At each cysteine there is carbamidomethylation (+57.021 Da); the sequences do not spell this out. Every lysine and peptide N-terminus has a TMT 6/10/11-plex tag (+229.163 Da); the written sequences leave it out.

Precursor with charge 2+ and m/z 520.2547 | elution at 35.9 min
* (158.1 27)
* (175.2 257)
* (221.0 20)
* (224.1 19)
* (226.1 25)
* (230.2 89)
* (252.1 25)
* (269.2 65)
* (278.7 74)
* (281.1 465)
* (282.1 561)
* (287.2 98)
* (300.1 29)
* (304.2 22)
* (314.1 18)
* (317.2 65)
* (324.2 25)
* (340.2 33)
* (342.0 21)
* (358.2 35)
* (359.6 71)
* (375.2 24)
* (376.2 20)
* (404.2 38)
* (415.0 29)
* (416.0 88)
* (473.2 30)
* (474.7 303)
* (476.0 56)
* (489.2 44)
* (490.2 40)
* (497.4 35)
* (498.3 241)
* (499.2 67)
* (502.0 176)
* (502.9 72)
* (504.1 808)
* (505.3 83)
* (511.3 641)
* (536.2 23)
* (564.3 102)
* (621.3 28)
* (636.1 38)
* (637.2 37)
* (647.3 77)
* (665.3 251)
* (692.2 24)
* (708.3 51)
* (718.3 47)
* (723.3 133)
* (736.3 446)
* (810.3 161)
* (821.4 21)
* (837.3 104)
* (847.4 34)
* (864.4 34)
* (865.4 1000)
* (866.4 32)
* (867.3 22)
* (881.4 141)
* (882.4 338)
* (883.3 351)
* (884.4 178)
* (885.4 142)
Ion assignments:
- 865.4: b6
- 511.3: precursor-H2O++
- 736.3: b5
- 175.2: y1
- 665.3: b4
- 723.3: y6
- 564.3: b3
- 647.3: b4-H2O
- 317.2: b1
- 708.3: a5
- 718.3: b5-H2O
- 404.2: b2
- 358.2: y3-NH3
- 847.4: b6-H2O
- 866.4: b6 M+1
- 158.1: y1-NH3
- 375.2: y3
- 536.2: a3
- 304.2: y2
Possible peptides:
* SSCTAER (prob. 0.99)
Modified residues: only the fixed ones
Calculated mass: 1038.4967 Da
Precursor error: -1.8 ppm
Bonds covered: 6 of 6
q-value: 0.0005

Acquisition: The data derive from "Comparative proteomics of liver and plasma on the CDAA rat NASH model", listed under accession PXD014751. Sample source (organism): Rattus norvegicus. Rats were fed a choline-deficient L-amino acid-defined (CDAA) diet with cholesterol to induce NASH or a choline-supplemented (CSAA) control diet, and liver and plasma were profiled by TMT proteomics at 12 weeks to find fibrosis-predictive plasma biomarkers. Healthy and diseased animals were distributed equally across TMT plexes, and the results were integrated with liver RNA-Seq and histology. Conditions of this sample: strain: Han Wistar (RjHan:WI); time: 12 weeks on diet; diet: CDAA and CSAA animals mixed in one TMT plex. The peptides come from proteins digested with trypsin. These are CID spectra acquired on Orbitrap Fusion Lumos. Fragments were measured at unit resolution, so match them within 0.5 m/z.